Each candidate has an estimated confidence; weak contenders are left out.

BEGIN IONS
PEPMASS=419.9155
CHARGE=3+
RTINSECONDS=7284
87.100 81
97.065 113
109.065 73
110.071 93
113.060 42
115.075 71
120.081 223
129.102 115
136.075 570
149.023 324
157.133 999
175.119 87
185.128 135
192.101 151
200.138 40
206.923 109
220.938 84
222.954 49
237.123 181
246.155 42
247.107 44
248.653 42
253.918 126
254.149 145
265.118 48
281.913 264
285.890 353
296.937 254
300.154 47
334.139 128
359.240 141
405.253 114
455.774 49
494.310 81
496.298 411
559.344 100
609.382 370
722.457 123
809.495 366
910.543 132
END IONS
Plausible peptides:
  AIYTSLLHLAR, probability 0.99
Modifications: none; Precursor error: +0.4 ppm; Bonds covered: 8 of 10; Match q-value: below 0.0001; Species: Saccharomyces cerevisiae; Precursor neutral mass: 1256.725 Da; Order not fixed by the main ion series: A1-I2, S5-L6
Peaks accounted for: 110.071 immonium H, 136.075 immonium Y, 157.133 a2, 175.119 y1, 185.128 b2, 237.123 int. YT-28, 246.155 y2, 247.107 int. YT-18, 248.653 y4^2, 265.118 int. YT, 359.240 y3, 405.253 y7^2, 455.774 y8^2, 496.298 y4, 609.382 y5, 809.495 y7, 910.543 y8

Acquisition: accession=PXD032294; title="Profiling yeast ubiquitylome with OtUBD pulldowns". Organism(s): Saccharomyces cerevisiae. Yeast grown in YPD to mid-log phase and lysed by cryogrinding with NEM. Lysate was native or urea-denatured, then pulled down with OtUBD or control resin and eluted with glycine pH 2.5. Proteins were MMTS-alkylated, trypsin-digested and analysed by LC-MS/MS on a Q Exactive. The sample: material: whole cell lysate, affinity pulldown eluate; medium: YPD; time: mid-exponential phase. enzyme=trypsin. MS used: Q Exactive.